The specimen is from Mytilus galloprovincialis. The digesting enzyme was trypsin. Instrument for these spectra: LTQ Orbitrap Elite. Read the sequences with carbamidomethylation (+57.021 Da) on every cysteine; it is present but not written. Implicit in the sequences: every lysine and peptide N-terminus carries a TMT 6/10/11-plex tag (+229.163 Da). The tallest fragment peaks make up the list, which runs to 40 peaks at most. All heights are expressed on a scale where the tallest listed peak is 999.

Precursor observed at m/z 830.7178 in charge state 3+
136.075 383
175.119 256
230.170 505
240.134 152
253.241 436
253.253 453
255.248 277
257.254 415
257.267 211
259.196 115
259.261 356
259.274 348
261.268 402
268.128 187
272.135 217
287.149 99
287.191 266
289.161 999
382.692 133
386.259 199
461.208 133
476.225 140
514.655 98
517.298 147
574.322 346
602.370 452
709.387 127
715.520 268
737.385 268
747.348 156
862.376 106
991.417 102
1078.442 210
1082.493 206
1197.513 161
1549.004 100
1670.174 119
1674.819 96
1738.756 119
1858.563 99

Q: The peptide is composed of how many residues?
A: Number of residues: 20.

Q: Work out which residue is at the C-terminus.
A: R = arginine.

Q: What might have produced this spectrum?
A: {"GVMGYTEDDVVSEDFRGDNR": "confident, 99%"}

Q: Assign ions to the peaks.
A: 289.161 = y2, 230.170 = whole tag, 136.075 = Y immonium, 574.322 = b4, 737.385 = b5, 287.191 = b1, 175.119 = y1, 272.135 = y2-NH3, 1078.442 = y9-NH3, 1082.493 = b8, 386.259 = b2, 1197.513 = b9, 747.348 = y6-NH3, 517.298 = b3, 476.225 = int. DFRG, 461.208 = y4, 382.692 = y6^2+, 709.387 = a5, 259.196 = a1, 862.376 = y7-NH3, 991.417 = y8-NH3

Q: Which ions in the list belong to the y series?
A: y1, y2, y4 and y6.